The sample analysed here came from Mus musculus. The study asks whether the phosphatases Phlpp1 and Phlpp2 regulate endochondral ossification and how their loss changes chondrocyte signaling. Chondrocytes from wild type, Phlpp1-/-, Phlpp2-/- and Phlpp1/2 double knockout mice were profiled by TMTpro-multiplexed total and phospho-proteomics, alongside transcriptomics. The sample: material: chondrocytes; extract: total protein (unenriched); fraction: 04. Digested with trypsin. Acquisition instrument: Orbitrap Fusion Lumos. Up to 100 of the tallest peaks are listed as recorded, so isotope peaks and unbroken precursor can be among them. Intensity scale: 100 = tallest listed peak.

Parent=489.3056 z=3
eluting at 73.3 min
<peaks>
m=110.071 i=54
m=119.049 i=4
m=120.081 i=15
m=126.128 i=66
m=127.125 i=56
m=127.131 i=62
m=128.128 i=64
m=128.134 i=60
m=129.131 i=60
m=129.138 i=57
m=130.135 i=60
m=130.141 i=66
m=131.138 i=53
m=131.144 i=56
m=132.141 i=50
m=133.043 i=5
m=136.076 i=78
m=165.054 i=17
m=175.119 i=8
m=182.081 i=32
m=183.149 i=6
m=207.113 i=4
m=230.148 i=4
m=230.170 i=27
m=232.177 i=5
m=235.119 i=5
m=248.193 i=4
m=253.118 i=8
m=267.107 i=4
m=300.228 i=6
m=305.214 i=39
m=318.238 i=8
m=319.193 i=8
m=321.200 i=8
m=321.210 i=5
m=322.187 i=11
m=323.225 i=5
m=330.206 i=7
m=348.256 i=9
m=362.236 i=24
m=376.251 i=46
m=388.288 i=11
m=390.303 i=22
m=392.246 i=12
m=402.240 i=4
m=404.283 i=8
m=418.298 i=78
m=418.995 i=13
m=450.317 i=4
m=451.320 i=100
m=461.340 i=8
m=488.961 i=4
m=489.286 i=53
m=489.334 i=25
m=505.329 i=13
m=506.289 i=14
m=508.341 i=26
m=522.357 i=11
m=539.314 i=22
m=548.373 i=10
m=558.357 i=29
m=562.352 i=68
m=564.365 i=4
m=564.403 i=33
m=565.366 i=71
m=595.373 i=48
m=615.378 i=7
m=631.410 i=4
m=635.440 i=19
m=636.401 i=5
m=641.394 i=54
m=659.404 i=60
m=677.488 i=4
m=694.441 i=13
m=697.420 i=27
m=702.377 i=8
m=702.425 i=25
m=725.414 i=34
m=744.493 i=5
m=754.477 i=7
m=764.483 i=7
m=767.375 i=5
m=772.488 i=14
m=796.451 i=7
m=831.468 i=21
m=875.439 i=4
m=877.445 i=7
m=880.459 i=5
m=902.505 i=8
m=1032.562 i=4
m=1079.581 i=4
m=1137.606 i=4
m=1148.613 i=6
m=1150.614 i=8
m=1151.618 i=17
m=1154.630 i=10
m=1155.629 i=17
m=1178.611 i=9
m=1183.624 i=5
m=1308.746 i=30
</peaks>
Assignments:
  110.07 imm(H)
  120.08 imm(F)
  126.13 reporter
  127.13 reporter
  127.13 reporter
  128.13 reporter
  128.13 reporter
  129.13 reporter
  129.14 reporter
  130.14 reporter
  130.14 reporter
  131.14 reporter
  131.14 reporter
  132.14 reporter
  305.21 intact tag
  390.30 a1+
  418.30 b1+
  451.32 y1+
  564.40 y2+
  565.37 b2+
  635.44 y3+
  702.43 b3+
  764.48 y4+
  831.47 b4+
  902.51 b5+
Peptide: (tmtpro)-IFHEALK(tmtpro) (prob. 99%)
Calculated mass: 1464.8950 Da; Intensity explained: 52%; Bonds covered: 6 of 6; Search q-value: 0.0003; Protein's organism: Mus musculus; Stretches of unproven order: none